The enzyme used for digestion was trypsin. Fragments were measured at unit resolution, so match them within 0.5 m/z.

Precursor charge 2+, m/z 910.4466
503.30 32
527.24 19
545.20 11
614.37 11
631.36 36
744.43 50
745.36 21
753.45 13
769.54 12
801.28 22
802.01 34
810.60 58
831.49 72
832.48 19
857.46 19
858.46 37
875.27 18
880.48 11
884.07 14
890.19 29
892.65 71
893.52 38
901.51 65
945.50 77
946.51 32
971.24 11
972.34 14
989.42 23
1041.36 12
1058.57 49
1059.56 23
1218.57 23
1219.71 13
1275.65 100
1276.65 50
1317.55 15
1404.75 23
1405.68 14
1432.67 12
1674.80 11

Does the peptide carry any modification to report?
Yes. Present: carbamidomethylation on C7.

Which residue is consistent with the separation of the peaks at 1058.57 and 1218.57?
The spacing comes out at 160.00. That corresponds to cysteine (C) with carbamidomethylation, residue mass 160.03.

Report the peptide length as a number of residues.
16 residues.

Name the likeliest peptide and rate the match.
SLNTEGC(+57.02)LNSLQDQLK
Chance of being right: 99%

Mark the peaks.
503.30 [y4], 527.24 [b5-H2O], 545.20 [b5], 614.37 [y5-NH3], 631.36 [y5], 744.43 [y6], 753.45 [y13^2+], 810.60 [y14^2+], 831.49 [y7], 832.48 [y7 isotope], 857.46 [b8-H2O], 875.27 [b8], 901.51 [parent-H2O^2+], 945.50 [y8], 946.51 [y8 isotope], 972.34 [b9-NH3], 989.42 [b9], 1058.57 [y9], 1059.56 [y9 isotope], 1218.57 [y10], 1219.71 [y10 isotope], 1275.65 [y11], 1276.65 [y11 isotope], 1317.55 [b12], 1404.75 [y12], 1405.68 [y12 isotope], 1432.67 [b13]

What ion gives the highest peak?
That's y11 at m/z 1275.65, in other words the last 11 residues (GCLNSLQDQLK), charge 1+.

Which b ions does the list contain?
b5, b8, b9, b12 and b13.

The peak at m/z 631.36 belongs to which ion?
m/z 631.36 is due to y5, that is, the last 5 residues (QDQLK), charge 1+.